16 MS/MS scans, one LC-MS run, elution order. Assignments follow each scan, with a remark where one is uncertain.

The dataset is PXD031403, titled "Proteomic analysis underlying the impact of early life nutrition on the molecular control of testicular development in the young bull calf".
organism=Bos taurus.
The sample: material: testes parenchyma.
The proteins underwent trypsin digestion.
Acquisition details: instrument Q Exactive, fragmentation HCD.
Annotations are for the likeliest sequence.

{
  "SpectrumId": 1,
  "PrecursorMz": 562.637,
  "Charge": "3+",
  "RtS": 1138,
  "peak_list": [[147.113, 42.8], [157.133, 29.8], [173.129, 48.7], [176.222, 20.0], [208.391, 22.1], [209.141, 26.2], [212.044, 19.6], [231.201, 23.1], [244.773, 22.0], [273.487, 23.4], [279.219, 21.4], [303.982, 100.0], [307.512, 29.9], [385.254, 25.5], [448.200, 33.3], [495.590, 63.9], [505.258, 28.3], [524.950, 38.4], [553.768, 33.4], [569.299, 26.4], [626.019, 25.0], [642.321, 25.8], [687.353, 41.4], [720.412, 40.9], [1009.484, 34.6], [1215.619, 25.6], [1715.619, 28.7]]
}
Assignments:
ion	m/z
y1+	147.11
y8+	1009.48
y8++	505.26
y9++	569.30
y11++	687.35
a2+	157.13
Proposed sequence: LAQHVKPEEHEQLK
Assignment confidence: strong
Neutral mass: 1684.889 Da; Order taken from the database: L1-Q3, H4-V5, P7-L13

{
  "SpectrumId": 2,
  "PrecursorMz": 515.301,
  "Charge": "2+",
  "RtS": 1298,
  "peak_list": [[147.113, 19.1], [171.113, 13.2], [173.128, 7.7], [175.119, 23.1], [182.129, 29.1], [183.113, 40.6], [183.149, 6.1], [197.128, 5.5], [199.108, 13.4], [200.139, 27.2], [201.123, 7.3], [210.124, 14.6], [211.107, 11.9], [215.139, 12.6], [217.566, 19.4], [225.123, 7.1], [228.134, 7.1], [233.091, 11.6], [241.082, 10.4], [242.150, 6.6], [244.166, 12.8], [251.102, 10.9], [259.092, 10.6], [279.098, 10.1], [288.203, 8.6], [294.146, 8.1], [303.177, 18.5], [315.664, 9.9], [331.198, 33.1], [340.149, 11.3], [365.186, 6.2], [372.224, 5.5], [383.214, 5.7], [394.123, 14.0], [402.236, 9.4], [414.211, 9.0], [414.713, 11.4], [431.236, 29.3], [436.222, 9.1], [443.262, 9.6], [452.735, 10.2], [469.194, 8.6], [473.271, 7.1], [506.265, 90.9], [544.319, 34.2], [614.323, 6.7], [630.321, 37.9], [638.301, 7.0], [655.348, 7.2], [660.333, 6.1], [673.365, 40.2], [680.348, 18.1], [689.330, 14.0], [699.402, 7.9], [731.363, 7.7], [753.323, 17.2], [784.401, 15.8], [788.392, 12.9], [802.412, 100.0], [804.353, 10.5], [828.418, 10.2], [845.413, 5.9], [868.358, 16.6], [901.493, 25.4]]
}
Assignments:
ion	m/z
y1+	147.11
y3+	331.20
y4+	402.24
y5+	473.27
y9+	901.49
b7+	699.40
y5-H2O++	228.13
Proposed sequence: KVESLAAPSK
Assignment confidence: strong
Neutral mass: 1028.587 Da; Order taken from the database: V2-L5, P8-S9

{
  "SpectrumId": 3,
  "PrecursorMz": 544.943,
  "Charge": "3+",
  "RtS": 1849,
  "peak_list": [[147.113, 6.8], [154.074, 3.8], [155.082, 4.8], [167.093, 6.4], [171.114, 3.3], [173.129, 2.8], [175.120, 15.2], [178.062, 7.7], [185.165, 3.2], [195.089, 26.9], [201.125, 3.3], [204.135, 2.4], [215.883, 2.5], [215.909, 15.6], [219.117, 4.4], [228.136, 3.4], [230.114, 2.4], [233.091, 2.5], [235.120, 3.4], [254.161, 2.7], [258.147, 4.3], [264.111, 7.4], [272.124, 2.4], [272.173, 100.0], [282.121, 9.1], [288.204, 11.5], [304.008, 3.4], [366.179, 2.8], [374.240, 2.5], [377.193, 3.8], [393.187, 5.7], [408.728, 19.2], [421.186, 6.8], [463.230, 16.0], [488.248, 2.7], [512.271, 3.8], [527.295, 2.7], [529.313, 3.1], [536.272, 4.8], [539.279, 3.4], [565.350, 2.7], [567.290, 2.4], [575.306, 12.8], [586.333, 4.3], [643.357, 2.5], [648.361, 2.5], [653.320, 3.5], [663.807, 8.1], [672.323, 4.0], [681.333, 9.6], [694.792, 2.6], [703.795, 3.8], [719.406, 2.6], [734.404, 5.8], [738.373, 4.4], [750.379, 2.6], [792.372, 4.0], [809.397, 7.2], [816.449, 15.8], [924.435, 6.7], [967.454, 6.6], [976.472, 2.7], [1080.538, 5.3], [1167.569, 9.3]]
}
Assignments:
ion	m/z
y1+	175.12
y2+	272.17
y6+	734.40
y10+	1080.54
b2+	195.09
b3+	282.12
b14++	681.33
y2-H2O+	254.16
b3-H2O+	264.11
b4-H2O+	377.19
b14-H2O++	672.32
a2+	167.09
internal LG	171.11
internal SL-CO	173.13
internal SL	201.13
internal GTA	230.11
internal PH	235.12
internal SLG	258.15
internal HLD	366.18
internal PHLD	463.23
Proposed sequence: GHSLGTASSTPHLDPR
Assignment confidence: strong
Neutral mass: 1631.807 Da; Order taken from the database: G1-H2, L4-T6, A7-T10, P11-D14

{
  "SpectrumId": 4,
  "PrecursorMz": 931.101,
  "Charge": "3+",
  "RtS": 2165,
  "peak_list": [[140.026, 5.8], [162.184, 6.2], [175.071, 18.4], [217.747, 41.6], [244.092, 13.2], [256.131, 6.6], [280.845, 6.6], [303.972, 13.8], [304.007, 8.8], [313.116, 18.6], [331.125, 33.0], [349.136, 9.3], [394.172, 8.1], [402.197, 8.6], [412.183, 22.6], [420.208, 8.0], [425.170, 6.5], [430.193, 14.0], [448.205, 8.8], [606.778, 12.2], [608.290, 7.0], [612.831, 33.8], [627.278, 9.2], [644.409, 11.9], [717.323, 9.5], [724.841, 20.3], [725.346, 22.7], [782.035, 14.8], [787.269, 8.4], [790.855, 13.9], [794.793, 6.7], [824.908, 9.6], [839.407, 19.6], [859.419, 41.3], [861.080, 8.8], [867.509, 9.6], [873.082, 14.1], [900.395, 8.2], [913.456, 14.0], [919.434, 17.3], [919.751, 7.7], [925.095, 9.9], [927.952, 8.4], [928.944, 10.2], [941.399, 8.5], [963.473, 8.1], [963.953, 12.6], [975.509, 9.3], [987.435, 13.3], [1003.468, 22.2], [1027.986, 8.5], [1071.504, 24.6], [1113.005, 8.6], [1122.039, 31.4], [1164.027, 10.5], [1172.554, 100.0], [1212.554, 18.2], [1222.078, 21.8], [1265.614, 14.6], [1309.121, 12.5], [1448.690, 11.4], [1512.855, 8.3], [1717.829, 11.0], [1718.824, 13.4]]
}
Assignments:
ion	m/z
y5+	644.41
y8+	975.51
y13+	1448.69
y13++	724.84
y16+	1717.83
y16++	859.42
y17++	927.95
y18++	963.47
y19++	1027.99
y20++	1071.50
y21++	1122.04
y22++	1172.55
y23++	1222.08
y24++	1265.61
y25++	1309.12
y25+++	873.08
b2+	175.07
b4+	349.14
b5+	448.21
y17-NH3++	919.43
y22-NH3++	1164.03
b3-H2O+	244.09
b4-H2O+	331.13
b5-H2O+	430.19
a5+	420.21
p-H2O+++	925.10
y13++ M+1	725.35
y16+ M+1	1718.82
Proposed sequence: SSSSVTTSEAHPATPSSSDESDLERVK
Assignment confidence: very strong
Neutral mass: 2790.281 Da; Order taken from the database: P12-T14, P15-D19, E20-D22, L23-K27

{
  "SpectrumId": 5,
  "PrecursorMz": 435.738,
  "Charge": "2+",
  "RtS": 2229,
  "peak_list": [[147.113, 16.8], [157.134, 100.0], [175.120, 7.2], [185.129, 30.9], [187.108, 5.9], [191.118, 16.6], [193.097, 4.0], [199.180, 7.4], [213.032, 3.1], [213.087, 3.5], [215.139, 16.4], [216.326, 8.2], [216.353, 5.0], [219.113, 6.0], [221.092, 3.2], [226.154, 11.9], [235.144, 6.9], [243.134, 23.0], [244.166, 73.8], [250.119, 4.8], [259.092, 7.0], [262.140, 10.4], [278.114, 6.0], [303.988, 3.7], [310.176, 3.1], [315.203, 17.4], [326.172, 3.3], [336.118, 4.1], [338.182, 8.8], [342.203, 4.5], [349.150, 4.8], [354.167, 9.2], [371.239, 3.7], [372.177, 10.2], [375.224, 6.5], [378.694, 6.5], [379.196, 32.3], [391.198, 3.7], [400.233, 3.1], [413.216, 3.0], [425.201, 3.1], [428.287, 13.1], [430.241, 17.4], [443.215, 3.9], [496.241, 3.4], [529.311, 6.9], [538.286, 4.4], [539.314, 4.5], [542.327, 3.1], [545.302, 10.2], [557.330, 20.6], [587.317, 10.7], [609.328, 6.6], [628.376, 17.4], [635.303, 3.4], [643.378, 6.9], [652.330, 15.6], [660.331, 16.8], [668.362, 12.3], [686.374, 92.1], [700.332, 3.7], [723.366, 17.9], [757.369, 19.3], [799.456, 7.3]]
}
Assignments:
ion	m/z
y1+	175.12
y5+	545.30
y6+	660.33
y7+	757.37
y7++	379.20
b3+	326.17
Proposed sequence: LPDADLAR
Assignment confidence: strong
Neutral mass: 869.461 Da; Order taken from the database: A4-A7
Probably mixed in: ALEELAPK, 2+, precursor 435.75. Ions: y1+ 147.11, b2+ 185.13, y2+ 244.17, y3+ 315.20, y4+ 428.29, b4+ 443.22, y5+ 557.33, y6+ 686.37, y7+ 799.46

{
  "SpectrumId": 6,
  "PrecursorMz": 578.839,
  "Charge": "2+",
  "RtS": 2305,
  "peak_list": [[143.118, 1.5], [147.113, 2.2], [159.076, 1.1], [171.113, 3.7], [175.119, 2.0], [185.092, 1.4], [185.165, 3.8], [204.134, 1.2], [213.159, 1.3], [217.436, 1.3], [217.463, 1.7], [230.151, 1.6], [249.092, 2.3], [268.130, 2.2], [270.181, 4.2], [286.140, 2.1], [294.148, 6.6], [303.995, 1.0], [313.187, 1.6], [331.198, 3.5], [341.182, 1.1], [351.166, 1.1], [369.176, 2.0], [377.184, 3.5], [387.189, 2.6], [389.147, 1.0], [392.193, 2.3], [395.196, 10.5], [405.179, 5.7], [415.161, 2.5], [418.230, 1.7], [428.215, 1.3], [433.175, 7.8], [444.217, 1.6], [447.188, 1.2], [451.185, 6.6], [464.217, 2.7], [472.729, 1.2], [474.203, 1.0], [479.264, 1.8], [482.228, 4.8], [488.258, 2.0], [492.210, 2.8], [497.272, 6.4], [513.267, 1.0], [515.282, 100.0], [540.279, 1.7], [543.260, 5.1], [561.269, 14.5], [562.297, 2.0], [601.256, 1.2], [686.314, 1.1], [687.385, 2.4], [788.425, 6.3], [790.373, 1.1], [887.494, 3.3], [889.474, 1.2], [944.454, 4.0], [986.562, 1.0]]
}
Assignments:
ion	m/z
y1+	147.11
y2+	204.13
y8+	687.39
y9+	788.43
y10+	887.49
y11+	986.56
b2+	171.11
b3+	270.18
a2+	143.12
Proposed sequence: VAVVTGANAGIGK
Assignment confidence: strong
Neutral mass: 1155.663 Da; Order taken from the database: V1-A2, G6-I11

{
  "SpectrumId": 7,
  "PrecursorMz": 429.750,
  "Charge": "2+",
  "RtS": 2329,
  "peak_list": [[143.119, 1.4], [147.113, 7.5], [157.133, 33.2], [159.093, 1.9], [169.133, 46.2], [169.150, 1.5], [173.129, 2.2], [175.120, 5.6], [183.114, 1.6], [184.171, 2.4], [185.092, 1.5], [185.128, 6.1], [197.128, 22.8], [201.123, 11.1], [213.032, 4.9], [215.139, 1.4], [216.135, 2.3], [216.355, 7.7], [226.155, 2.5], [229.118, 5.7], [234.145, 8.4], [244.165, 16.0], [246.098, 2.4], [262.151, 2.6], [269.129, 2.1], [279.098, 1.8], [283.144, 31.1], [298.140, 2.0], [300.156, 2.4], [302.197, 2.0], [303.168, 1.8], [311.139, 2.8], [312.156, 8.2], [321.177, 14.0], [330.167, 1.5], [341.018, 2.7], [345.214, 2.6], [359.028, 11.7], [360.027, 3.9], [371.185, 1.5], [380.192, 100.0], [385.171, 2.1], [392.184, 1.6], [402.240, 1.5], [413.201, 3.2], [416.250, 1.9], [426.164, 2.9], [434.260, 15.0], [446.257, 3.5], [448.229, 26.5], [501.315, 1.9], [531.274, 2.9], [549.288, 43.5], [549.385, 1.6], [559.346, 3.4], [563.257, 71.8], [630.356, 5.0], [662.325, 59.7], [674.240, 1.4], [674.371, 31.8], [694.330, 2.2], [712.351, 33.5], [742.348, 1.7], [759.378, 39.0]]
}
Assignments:
ion	m/z
y1+	147.11
y2+	244.17
y3+	345.21
y4+	446.26
y5+	559.35
y6+	674.37
b2+	185.13
b3+	300.16
y2-H2O+	226.16
a2+	157.13
Proposed sequence: AIDITTPK
Assignment confidence: strong
Neutral mass: 857.485 Da; Order taken from the database: A1-I2
Probably mixed in: VPVDWSR, 2+, precursor 429.73. Ions: y1+ 175.12, b2+ 197.13, y2+ 262.15, y3+ 448.23, y4+ 563.26, y5+ 662.33, y6+ 759.38

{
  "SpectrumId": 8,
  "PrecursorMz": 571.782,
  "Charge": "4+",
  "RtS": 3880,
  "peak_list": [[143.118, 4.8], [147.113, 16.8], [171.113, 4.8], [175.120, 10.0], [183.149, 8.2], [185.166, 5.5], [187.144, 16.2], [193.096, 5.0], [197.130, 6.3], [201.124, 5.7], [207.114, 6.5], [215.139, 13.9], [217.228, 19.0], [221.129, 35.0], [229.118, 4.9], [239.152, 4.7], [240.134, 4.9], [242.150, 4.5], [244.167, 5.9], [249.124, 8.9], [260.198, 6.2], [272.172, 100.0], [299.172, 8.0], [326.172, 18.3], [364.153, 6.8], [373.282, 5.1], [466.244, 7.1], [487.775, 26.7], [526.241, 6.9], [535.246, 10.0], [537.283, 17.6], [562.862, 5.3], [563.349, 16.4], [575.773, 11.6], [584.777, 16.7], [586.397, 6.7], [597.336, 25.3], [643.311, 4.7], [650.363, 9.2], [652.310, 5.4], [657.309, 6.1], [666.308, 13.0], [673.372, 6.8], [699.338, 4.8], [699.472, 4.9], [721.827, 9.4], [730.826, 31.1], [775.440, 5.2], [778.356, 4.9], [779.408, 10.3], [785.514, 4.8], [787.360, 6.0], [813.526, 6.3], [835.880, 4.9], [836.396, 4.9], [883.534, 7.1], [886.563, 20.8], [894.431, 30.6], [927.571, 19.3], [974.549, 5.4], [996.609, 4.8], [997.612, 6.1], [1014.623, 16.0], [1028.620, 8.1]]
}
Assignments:
ion	m/z
y1+	175.12
y2+	272.17
y5+	597.34
y5++	299.17
b9++	535.25
b10++	584.78
b11++	666.31
b12++	730.83
b13++	787.36
b9-H2O++	526.24
b10-H2O++	575.77
b11-H2O++	657.31
b12-H2O++	721.83
b13-H2O++	778.36
b14-NH3++	835.88
internal GAL	242.15
internal PLD	326.17
Proposed sequence: EGALHREEM(+15.99)VYELNPLDPR
Assignment confidence: strong
Neutral mass: 2283.099 Da; Order taken from the database: E1-M9, P15-D17
Probably mixed in: TFDEIASGFR, 2+, precursor 571.78. Ions: b2+ 249.12, b3+ 364.15, y4+ 466.24, y5+ 537.28, y6+ 650.36, y7+ 779.41, y8+ 894.43

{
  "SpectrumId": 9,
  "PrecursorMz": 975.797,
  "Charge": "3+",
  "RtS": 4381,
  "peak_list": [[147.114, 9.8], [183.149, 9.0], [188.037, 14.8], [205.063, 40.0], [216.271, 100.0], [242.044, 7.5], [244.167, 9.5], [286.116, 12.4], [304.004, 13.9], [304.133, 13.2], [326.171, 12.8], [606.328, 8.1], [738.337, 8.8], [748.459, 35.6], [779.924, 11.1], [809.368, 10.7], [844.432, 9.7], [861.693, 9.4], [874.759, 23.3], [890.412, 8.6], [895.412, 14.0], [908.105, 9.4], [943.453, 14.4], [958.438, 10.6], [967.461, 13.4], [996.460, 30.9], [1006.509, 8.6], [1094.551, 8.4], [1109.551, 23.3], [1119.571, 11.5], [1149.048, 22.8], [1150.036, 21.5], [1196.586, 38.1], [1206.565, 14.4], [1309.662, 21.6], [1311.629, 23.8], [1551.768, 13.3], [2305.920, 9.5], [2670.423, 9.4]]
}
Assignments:
ion	m/z
y1+	147.11
y7+	844.43
y20++	1149.05
y21++	1206.57
y23++	1311.63
y23+++	874.76
b2+	205.06
b3+	304.13
Proposed sequence: GM(+15.99)VPLDPVQESSSFDLPHEPTQSHFK
Assignment confidence: weak
Neutral mass: 2924.369 Da

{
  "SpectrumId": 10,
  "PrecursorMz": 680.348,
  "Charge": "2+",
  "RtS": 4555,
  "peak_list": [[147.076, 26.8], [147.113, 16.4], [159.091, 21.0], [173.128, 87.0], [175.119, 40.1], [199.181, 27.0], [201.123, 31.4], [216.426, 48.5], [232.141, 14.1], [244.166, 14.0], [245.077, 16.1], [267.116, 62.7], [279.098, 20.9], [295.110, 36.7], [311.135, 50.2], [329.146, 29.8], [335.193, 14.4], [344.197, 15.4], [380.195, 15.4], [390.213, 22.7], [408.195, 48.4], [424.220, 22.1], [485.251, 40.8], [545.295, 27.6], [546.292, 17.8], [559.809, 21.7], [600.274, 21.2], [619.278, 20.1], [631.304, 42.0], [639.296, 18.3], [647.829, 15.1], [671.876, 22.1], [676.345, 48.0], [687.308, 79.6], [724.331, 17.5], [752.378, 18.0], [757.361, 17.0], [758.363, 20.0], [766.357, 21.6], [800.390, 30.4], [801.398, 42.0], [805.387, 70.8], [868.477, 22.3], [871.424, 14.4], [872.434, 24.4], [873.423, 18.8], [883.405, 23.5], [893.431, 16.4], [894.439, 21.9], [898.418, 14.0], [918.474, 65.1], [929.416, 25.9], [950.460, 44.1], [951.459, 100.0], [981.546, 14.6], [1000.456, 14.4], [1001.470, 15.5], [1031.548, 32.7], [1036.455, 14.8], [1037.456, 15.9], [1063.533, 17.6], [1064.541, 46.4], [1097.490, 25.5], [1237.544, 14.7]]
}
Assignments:
ion	m/z
y1+	175.12
y2+	232.14
y6+	676.35
y7+	805.39
y8+	918.47
y9+	1031.55
b3+	329.15
b3-H2O+	311.14
b4-H2O+	424.22
Proposed sequence: EAQLLEMEALGR
Assignment confidence: very strong
Neutral mass: 1358.681 Da; Order taken from the database: E1-Q3, M7-L10
Probably mixed in: AFTHTAQYDEAISDYFR, 3+, precursor 678.98. Ions: y3+ 485.25, y4+ 600.27, y5+ 687.31, b7+ 757.36, y6+ 800.39

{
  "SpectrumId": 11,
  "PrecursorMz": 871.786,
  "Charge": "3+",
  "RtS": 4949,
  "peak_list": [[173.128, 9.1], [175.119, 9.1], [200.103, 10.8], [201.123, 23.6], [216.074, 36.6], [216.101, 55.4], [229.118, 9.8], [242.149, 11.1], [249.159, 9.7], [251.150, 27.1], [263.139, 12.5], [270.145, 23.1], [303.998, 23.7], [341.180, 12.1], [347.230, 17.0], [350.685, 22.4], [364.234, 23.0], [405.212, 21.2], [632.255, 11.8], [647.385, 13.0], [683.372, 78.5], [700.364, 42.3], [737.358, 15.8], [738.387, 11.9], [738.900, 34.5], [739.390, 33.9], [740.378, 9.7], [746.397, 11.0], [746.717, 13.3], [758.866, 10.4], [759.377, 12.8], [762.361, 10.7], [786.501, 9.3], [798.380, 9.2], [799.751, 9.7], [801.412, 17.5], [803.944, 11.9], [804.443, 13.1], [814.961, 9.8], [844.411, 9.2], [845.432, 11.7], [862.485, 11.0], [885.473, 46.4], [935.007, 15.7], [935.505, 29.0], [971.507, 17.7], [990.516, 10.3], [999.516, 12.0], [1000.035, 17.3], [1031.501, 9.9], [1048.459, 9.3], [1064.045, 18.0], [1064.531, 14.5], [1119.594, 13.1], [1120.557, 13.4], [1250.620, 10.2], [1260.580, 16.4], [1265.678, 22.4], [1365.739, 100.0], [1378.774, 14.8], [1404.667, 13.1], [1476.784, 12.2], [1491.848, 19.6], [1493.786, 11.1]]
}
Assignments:
ion	m/z
y3+	347.23
y7+	786.50
y12+	1365.74
y12++	683.37
y13+	1493.79
y14++	803.94
y15++	885.47
y16++	935.01
y17++	999.52
y18++	1064.05
y22++	1250.62
b2+	201.12
b8+	844.41
b10+	1120.56
y13-NH3+	1476.78
y13-H2O++	738.39
y13-NH3++	738.90
y17-H2O++	990.52
b3-H2O+	270.15
b4-H2O+	341.18
a2+	173.13
internal YLQ	405.21
y14++ M+1	804.44
y16++ M+1	935.51
Proposed sequence: ISSAQEEVYLQPSEEHINVLSLK
Assignment confidence: very strong
Neutral mass: 2612.336 Da; Order taken from the database: S3-Q5, P12-H16, I17-L20, S21-K23

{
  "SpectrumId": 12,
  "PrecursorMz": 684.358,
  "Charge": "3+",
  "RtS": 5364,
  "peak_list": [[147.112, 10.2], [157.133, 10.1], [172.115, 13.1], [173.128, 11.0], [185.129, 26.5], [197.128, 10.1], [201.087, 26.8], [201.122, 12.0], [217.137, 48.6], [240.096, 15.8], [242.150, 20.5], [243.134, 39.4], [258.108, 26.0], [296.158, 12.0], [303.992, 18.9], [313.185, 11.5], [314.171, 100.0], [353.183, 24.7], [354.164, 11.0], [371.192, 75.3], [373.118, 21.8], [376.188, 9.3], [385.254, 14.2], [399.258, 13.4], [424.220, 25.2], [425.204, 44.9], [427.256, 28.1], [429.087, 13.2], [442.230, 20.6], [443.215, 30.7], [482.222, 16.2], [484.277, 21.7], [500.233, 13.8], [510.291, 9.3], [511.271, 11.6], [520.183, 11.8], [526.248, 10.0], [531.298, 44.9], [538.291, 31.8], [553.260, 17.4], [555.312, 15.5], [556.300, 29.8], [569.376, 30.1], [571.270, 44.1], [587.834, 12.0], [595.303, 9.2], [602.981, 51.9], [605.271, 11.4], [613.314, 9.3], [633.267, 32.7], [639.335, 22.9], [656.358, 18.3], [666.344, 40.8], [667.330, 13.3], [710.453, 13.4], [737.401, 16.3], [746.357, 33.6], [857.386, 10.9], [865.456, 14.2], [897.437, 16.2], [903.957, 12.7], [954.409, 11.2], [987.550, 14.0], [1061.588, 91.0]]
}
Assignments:
ion	m/z
y3+	385.25
y6+	737.40
y7+	865.46
y9+	1061.59
y9++	531.30
y10++	587.83
y15++	903.96
y15+++	602.98
y7-H2O++	424.22
a2+	217.14
Proposed sequence: MIPC(+57.02)DFLIPVQSQHPIR
Assignment confidence: strong
Neutral mass: 2050.052 Da; Order taken from the database: M1-I2, P3-L7, P9-V10, S12-H14, P15-R17

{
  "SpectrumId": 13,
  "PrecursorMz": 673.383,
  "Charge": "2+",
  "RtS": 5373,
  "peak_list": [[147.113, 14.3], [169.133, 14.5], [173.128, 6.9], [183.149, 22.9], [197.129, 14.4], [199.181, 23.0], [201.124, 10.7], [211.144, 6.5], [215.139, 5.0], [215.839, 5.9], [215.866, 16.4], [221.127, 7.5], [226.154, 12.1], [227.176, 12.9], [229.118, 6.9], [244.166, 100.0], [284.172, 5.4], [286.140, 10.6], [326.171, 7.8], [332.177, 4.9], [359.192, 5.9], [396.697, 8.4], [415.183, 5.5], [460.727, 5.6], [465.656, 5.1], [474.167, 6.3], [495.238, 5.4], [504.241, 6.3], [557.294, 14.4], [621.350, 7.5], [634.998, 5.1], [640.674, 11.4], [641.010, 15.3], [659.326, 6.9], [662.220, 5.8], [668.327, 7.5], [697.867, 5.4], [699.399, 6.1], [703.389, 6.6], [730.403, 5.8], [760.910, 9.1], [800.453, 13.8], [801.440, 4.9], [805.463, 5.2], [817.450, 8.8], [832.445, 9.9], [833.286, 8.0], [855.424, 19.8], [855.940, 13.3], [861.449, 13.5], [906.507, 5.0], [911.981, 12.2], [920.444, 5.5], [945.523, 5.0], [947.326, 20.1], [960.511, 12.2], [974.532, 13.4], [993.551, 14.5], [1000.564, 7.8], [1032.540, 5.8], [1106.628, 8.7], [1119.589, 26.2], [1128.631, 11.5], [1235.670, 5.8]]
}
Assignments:
ion	m/z
y1+	147.11
y8+	832.45
y9+	945.52
y11+	1119.59
b2+	227.18
y7-H2O+	699.40
a2+	199.18
Proposed sequence: LLSSLDDAASLLK
Assignment confidence: strong
Neutral mass: 1344.751 Da; Order taken from the database: D6-L12
Probably mixed in: MHDYDGNNLLDGLELSTAITHVHK, 4+, precursor 674.08. Ions: y2+ 284.17, y5+ 621.35, b5+ 662.22, y7+ 805.46, b7+ 833.29, b8+ 947.33, y9+ 993.55, y10+ 1106.63, y11+ 1235.67

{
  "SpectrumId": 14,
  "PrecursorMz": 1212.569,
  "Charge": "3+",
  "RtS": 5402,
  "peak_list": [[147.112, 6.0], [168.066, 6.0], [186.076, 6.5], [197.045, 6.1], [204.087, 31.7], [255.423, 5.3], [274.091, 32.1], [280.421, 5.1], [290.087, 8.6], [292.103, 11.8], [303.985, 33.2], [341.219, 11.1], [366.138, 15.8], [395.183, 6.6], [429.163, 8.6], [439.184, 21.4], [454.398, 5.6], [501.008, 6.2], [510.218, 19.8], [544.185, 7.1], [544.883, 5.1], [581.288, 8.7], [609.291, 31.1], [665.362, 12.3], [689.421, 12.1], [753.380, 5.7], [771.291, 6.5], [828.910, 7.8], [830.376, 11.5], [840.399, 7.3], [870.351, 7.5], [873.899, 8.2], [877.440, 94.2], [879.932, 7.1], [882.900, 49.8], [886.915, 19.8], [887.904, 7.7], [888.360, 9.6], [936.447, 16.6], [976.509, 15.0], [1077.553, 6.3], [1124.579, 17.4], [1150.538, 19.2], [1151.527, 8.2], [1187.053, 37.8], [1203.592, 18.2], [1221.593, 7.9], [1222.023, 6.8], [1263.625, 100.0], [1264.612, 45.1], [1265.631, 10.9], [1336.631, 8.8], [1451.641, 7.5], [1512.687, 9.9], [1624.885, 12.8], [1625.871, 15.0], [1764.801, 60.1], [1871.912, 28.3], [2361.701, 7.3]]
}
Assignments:
ion	m/z
y1+	147.11
y5+	665.36
y7+	877.44
y8+	976.51
y9+	1077.55
y11+	1221.59
y12+	1336.63
y13+	1451.64
y16+	1764.80
y16++	882.90
y22++	1187.05
b8+	840.40
b10+	1150.54
b11+	1263.63
b16++	886.92
b17+	1871.91
b17++	936.45
y11-H2O+	1203.59
y16-H2O++	873.90
internal PTDD	429.16
internal PPED	439.18
internal PPEDA	510.22
internal PTDDD	544.19
internal PPEDAV	609.29
Proposed sequence: GTNVMVTHYFLPPEDAVPTDDDSGTVPDYNQLK
Assignment confidence: strong
Neutral mass: 3634.685 Da; Order taken from the database: G1-H8, Y9-F10, P12-A16, P18-D20, S23-G24, P27-D28, Y29-L32

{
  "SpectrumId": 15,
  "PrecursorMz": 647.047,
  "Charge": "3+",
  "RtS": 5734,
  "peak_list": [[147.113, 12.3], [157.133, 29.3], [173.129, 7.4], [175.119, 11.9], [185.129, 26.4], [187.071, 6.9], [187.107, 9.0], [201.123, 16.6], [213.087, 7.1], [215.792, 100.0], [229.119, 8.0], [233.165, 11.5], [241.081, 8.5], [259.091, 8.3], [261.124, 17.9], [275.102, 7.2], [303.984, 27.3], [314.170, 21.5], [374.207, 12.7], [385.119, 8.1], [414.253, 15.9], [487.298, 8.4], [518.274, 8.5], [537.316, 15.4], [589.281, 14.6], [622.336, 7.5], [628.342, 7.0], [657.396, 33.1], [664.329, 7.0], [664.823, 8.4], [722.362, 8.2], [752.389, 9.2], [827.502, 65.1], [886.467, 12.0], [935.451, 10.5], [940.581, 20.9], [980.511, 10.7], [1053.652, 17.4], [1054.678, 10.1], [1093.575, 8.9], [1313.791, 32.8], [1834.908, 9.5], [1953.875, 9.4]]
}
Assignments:
ion	m/z
y1+	147.11
y7+	827.50
y7++	414.25
y8+	940.58
y11+	1313.79
y11++	657.40
b2+	185.13
b3+	314.17
b9+	886.47
a2+	157.13
internal EV-CO	201.12
internal EV	229.12
internal PY	261.12
internal PYL	374.21
Proposed sequence: IAEVGGVPYLLPLVNEKK
Assignment confidence: strong
Neutral mass: 1938.119 Da; Order taken from the database: I1-A2, V4-V7, P8-Y9, P12-K17

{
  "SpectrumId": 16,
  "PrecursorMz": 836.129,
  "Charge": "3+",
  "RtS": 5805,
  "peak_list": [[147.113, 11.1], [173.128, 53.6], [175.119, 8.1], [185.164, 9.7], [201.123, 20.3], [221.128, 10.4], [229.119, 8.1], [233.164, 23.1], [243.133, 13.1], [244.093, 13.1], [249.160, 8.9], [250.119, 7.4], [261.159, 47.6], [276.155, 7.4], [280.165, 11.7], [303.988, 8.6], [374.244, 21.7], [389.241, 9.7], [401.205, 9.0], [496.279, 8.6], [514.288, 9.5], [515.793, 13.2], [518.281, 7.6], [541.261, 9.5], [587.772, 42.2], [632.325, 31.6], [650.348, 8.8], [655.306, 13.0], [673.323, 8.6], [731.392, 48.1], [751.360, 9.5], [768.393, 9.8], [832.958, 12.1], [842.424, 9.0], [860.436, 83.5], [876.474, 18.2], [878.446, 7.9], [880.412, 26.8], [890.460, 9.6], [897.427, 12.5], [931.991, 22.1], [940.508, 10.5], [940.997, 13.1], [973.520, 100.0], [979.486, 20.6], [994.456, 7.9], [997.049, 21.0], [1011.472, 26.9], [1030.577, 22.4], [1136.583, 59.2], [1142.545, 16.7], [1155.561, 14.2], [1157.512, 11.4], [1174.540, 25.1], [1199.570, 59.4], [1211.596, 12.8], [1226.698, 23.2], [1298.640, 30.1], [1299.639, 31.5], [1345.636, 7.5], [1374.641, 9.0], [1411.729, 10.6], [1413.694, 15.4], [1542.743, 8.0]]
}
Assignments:
ion	m/z
y1+	175.12
y8+	890.46
y16++	832.96
y17++	876.47
y18++	940.51
y19++	997.05
b4+	401.21
b5+	514.29
y18-NH3++	931.99
b5-H2O+	496.28
Proposed sequence: ALDTLIQSGPALSHLVSQTTAQVR
Assignment confidence: strong
Neutral mass: 2505.365 Da; Order taken from the database: A1-T4, G9-V16, S17-V23
Probably mixed in: FIIVGYVDDTQFVR, 2+, precursor 836.44. Ions: b2+ 261.16, b3+ 374.24, y7+ 880.41, y8+ 979.49, y9+ 1142.55, y10+ 1199.57, y11+ 1298.64, y12+ 1411.73